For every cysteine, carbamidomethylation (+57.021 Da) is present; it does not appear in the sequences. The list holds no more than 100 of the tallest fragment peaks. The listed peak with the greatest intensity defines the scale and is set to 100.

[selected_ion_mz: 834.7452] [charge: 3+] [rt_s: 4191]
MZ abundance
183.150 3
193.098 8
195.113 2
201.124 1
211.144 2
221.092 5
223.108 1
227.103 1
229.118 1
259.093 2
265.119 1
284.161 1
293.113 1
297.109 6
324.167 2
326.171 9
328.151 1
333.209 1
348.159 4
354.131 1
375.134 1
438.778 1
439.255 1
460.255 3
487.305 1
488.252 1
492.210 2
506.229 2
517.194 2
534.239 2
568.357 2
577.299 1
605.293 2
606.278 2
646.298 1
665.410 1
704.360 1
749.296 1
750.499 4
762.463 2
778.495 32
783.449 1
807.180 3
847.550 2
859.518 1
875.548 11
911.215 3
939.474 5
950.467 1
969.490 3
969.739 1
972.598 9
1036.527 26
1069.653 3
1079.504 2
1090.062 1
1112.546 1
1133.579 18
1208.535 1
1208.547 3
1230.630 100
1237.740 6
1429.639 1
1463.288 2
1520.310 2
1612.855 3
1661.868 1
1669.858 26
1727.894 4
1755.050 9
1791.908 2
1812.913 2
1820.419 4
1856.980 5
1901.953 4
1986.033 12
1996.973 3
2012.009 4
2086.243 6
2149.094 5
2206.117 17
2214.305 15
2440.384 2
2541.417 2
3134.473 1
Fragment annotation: 297.109: y2 | 328.151: int. PET | 333.209: b6++ | 354.131: y3 | 460.255: int. PPPPA | 517.194: y4 | 568.357: b5 | 665.410: b6 | 749.296: int. PETYEE | 750.499: a7 | 778.495: b7 | 847.550: a8 | 875.548: b8 | 972.598: b9 | 1069.653: b10 | 1237.740: b12 | 1856.980: b17 | 1986.033: b18 | 2149.094: b19 | 2206.117: b20
Top hit: GIQRIPLPPPPAPETYEEYGYD
How sure: almost certain, 99%
Modifications: none
Elemental formula: C116H168N26O36
Cleavages seen: 11 of 21
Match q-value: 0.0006
Protein match: KH domain-containing, RNA-binding, signal transduction-associated protein 1 (KHDRBS1, Q07666)

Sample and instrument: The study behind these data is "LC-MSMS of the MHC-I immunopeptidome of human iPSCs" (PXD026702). The sample originates from Homo sapiens. Conditions of this sample: strain: Fibro-iPSC; material: cells; treatment: untreated; extract: MHC class I immunoprecipitation (W6/32). No protease was added before measurement. Tandem mass spectra were obtained on Q Exactive HF.